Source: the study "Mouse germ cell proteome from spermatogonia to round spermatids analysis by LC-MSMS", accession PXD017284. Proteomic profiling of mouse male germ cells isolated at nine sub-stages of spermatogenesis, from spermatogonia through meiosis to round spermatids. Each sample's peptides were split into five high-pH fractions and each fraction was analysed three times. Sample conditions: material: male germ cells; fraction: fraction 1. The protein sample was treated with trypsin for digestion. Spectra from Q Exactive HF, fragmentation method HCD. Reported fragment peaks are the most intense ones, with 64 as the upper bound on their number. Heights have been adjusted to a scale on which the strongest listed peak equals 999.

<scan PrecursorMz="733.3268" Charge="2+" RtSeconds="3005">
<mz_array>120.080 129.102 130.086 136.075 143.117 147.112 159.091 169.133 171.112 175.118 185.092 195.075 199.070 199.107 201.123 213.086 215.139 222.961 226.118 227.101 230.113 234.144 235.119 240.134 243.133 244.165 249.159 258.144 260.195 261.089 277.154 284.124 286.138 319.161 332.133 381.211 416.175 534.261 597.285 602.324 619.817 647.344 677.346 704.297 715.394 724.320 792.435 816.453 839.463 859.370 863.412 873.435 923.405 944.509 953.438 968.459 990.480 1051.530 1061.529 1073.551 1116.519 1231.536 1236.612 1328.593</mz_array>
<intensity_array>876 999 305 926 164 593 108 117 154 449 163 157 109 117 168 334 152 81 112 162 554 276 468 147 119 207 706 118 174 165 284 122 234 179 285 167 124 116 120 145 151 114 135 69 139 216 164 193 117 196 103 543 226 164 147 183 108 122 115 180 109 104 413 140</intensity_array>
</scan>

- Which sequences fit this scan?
  HPDASVN(+0.98)FSEFSK
Conf.: 95%

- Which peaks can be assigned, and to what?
  120.080 is immonium F, 129.102 is y1-H2O, 130.086 is y1-NH3, 147.112 is y1, 234.144 is y2, 235.119 is b2, 240.134 is int(ASV-H2O), 258.144 is int(ASV), 284.124 is int(PDA), 332.133 is b3-H2O, 381.211 is y3, 597.285 is y5, 704.297 is b7-H2O, 724.320 is prec-H2O++, 859.370 is y7, 1116.519 is y10, 1231.536 is y11, 1328.593 is y12

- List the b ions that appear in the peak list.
  b2.

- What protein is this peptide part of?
  High mobility group protein B1 (Hmgb1, P63158), residues 31 to 43; it is shared, with other genes numbering 1.

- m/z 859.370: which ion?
  m/z: 859.370 | Ion: y7 | Description: the last 7 residues (NFSEFSK), charge 1+